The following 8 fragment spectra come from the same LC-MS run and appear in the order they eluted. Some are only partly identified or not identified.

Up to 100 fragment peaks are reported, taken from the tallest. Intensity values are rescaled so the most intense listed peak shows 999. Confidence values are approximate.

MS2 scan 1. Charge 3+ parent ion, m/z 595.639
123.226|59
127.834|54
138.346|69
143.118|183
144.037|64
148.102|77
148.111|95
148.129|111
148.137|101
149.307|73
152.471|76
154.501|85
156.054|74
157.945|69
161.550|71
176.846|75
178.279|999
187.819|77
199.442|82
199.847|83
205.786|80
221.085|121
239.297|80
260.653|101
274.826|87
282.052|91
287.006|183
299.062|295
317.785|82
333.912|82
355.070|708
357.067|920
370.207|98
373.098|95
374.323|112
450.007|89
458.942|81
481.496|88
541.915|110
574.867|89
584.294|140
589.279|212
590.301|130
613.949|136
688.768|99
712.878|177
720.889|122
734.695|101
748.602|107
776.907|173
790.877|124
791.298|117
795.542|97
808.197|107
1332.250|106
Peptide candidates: no peptide assigned

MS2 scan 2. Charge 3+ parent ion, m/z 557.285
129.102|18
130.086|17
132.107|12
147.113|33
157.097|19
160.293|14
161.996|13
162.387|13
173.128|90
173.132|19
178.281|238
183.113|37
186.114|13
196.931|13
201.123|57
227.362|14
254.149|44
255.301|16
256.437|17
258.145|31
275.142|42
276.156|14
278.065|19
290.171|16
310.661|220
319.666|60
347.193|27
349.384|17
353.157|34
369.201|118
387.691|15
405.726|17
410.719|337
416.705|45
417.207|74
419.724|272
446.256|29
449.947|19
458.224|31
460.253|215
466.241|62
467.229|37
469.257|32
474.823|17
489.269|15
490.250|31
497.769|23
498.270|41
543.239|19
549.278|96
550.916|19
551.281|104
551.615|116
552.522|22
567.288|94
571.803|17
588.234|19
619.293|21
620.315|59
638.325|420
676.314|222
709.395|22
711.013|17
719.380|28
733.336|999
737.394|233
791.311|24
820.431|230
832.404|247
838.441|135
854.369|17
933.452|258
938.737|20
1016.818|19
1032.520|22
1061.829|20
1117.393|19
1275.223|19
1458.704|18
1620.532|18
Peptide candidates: no reliable match

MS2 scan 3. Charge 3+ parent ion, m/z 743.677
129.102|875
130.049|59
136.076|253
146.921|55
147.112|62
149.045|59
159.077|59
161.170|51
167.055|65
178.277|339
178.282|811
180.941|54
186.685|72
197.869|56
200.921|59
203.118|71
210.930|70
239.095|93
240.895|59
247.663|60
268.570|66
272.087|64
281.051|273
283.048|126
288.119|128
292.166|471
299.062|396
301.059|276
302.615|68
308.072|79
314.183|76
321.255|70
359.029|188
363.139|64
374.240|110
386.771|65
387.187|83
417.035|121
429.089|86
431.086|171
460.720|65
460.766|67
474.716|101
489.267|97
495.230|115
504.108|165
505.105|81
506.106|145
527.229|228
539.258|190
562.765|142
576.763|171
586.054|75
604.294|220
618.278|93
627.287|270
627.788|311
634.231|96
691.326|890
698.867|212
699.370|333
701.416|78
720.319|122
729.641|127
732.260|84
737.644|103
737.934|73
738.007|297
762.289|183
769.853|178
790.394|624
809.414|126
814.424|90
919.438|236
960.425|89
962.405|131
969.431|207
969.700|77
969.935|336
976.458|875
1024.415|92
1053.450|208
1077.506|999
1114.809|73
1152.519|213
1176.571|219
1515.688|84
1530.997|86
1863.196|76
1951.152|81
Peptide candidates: {"YKPNM[+15.9949]TC[+71.0371]QVTGEVSDDNLK": "probable"}
Matched peaks:
129.10 → y1-H2O
136.08 → imm. Y
147.11 → y1
159.08 → internal TG
288.12 → internal TGE
292.17 → b2
374.24 → y3
387.19 → y7-NH3++
489.27 → y4
527.23 → b8++
539.26 → y10++
576.76 → b9++
604.29 → y5
618.28 → b10-H2O++
627.29 → b10++
627.79 → b10++ iso1
634.23 → internal PNM[+15.9949]TC[+71.0371]
691.33 → y6
720.32 → b12++
738.01 → precursor-NH3+++
762.29 → internal PNM[+15.9949]TC[+71.0371]Q
769.85 → b13++
790.39 → y7
919.44 → y8
960.43 → y17-H2O++
969.43 → y17++
969.94 → y17++ iso1
976.46 → y9
1053.45 → b8
1077.51 → y10
1152.52 → b9
1176.57 → y11

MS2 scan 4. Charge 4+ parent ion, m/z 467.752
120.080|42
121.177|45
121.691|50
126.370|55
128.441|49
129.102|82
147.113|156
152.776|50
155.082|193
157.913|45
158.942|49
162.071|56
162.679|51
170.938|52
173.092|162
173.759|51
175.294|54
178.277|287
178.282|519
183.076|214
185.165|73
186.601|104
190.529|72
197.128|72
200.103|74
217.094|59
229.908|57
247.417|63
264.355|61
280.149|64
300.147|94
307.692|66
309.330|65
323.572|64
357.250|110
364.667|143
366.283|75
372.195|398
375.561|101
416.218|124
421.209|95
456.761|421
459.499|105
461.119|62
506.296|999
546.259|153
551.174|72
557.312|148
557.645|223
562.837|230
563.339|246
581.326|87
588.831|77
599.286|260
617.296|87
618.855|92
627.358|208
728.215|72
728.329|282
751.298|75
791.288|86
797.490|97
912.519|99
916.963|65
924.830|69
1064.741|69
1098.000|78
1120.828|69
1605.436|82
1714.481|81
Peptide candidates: not identified

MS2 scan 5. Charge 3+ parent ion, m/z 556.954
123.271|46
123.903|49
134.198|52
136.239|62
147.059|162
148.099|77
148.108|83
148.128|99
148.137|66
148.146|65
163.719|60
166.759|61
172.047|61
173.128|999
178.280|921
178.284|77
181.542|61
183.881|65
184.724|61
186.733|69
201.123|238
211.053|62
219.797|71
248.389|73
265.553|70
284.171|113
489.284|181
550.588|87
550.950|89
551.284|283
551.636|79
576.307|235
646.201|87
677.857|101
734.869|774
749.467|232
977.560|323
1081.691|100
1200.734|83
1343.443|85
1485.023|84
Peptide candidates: {"SLDTTC[+71.0371]PMGPVLVHK": "probable"}
Matched peaks:
173.13 → a2
201.12 → b2
284.17 → y2
489.28 → y9++
550.95 → precursor-H2O+++
576.31 → y10++
734.87 → y13++
749.47 → y7
977.56 → y9

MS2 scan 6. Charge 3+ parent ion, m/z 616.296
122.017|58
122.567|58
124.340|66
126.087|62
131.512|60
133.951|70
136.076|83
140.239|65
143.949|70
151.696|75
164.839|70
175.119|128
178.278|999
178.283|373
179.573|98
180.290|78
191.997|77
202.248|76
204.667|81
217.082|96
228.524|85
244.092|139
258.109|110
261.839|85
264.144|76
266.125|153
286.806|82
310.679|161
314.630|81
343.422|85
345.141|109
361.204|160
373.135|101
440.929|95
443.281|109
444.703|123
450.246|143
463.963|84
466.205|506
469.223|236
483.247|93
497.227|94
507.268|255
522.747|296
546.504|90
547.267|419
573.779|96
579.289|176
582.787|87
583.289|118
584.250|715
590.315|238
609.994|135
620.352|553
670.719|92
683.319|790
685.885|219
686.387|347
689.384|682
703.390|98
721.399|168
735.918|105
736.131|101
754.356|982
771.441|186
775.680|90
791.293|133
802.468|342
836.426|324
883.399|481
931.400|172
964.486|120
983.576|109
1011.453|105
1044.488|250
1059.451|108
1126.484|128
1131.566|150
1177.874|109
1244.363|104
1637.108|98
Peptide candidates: {"HQALGLTDQEAVDMYR": "secure"}
Matched peaks:
136.08 → imm. Y
175.12 → y1
217.08 → internal TD
244.09 → internal DQ
258.11 → internal QE
266.13 → b2
310.68 → b6++
345.14 → internal TDQ
361.20 → b7++
373.14 → internal DQE
450.25 → b4
469.22 → y3
497.23 → y8-H2O++
507.27 → b5
547.27 → b10++
573.78 → b11-H2O++
582.79 → b11++
583.29 → b11++ iso1
584.25 → y4
620.35 → b6
683.32 → y5
703.39 → b7-H2O
721.40 → b7
754.36 → y6
836.43 → b8
883.40 → y7
964.49 → b9
1011.45 → y8
1126.48 → y9

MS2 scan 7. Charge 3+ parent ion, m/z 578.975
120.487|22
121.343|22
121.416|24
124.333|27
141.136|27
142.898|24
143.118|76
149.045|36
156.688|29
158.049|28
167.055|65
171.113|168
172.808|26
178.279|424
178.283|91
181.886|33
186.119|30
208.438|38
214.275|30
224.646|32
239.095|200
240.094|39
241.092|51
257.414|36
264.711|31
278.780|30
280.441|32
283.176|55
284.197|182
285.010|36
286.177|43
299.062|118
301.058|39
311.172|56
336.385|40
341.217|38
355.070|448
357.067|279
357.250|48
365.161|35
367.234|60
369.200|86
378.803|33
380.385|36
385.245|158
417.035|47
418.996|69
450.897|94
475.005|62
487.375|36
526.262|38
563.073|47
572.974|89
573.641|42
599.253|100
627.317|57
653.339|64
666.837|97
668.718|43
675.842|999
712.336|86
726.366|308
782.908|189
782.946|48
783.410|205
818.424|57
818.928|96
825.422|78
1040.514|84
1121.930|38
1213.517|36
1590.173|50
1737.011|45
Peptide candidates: unknown

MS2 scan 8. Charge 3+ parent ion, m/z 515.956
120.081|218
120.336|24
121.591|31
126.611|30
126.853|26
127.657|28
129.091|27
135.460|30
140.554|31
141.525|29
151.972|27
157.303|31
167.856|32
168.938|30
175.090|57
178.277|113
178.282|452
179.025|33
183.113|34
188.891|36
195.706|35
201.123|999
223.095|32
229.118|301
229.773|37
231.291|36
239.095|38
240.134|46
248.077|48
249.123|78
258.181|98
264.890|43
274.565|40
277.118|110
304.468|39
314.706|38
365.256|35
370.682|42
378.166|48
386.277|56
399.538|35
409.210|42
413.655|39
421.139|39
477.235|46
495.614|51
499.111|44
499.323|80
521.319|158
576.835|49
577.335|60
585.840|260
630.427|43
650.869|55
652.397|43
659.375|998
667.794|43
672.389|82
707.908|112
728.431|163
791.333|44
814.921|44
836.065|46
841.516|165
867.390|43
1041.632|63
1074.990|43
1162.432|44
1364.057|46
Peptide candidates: no reliable match

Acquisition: The sample originates from Bacillus subtilis subsp. subtilis str. 168. Cells crosslinked in suspension with DSSO, lysed; soluble proteome fractionated by protein SEC into pools; tryptic digestion; crosslinked peptides enriched by SCX and separated by peptide SEC; Orbitrap Fusion Lumos or Q Exactive HF LC-MS/MS. Experimental condition: strain: 168; material: cells, soluble proteome; treatment: in-cell crosslinking with DSSO; extract: crosslinked peptides enriched by cation exchange and size exclusion chromatography. The proteins underwent trypsin digestion. The instrument was Orbitrap Fusion Lumos.